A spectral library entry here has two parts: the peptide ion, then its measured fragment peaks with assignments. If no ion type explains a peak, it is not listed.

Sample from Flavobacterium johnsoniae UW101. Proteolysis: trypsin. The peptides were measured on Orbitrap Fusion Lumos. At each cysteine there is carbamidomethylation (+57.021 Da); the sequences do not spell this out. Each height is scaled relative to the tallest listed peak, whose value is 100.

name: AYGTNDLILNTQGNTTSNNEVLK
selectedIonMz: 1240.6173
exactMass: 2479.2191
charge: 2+
masses: [230.078,260.197,331.125,343.161,388.147,602.351,604.236,605.224,622.246,716.396,717.322,718.313,803.422,830.407,848.416,904.476,1005.521,1119.567,1159.562,1176.588,1287.620,1304.644,1405.695,1502.714,1519.738,1615.792,1616.796,1632.821]
heights: [17,27,33,44,30,26,33,28,20,23,33,29,47,37,18,43,45,24,17,100,52,29,66,35,79,31,36,94]
ann: ["int(ND)","y_2","int(TND)","int(NDL)","int(GTND)","y_5","b_6-18","b_6-17","b_6","y_6","b_7-18","b_7-17","y_7","b_8-18","b_8","y_8","y_9","y_10","b_11-17","b_11","b_12-17","b_12","y_13","y_14-17","y_14","y_15-17","y_15-17 13C","y_15"]
Probability: 0.99

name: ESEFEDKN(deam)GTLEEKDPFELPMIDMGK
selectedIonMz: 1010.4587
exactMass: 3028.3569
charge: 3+
masses: [199.071,204.134,217.082,217.133,229.101,244.129,245.129,249.124,277.119,328.114,335.175,342.185,346.124,373.172,374.172,450.203,457.212,487.256,489.199,563.285,588.250,773.367,791.380,867.872,876.881,904.465,962.371,980.381,1016.489,1033.507,1180.582,1277.625,1392.657,1491.607]
heights: [18,24,10,18,17,10,15,7,17,24,35,8,13,9,29,33,36,13,8,14,7,19,100,12,9,22,9,8,9,17,10,45,11,9]
ann: ["b_2-18","y_2","b_2","int(PF-28)","int(PM)","int(DK)","int(PF)","int(EF-28)","int(EF)","b_3-18","y_3","int(LPM)","b_3","int(EDK)","int(PFE)","y_4","int(PMID)","int(PFEL)","int(DPFE)","y_5","int(PMIDM)","y_7-18","y_7","b_15-18^2+","b_15^2+","y_8","b_8-18","b_8","y_9-17","y_9","y_10","y_11","y_12","b_13-18"]
Probability: 0.90